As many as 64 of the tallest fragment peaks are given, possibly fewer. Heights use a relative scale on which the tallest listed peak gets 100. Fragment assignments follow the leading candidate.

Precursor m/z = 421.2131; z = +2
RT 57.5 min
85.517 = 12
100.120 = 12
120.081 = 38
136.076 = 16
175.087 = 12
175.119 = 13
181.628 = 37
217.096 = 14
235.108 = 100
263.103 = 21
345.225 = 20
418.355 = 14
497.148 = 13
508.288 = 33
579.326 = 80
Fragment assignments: 175.119 [y1 +R]; 345.225 [y3 +GL]; 508.288 [y4 +Y]; 579.326 [y5 +A]; 263.103 [b2 +DF]; 235.108 [a2]; 120.081 [imm F]; 136.076 [imm Y]
Best candidate: DFAYGLR
Confidence: probable, 95%
PTMs: none
Chemical formula: C39H56N10O11
Monoisotopic mass: 840.4130 Da
Error: -1.6 ppm
Bonds covered: 4 of 6
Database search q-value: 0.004
Precursor neutral mass: 840.412 Da

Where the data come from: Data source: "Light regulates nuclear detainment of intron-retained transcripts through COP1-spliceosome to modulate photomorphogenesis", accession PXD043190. Species sampled: Arabidopsis thaliana. Sample conditions: genotype: DCS1 overexpression (YFP tag); treatment: immunoprecipitation bait DCS1 (YFP tag). Protease used: trypsin. Setup: Orbitrap Fusion, HCD.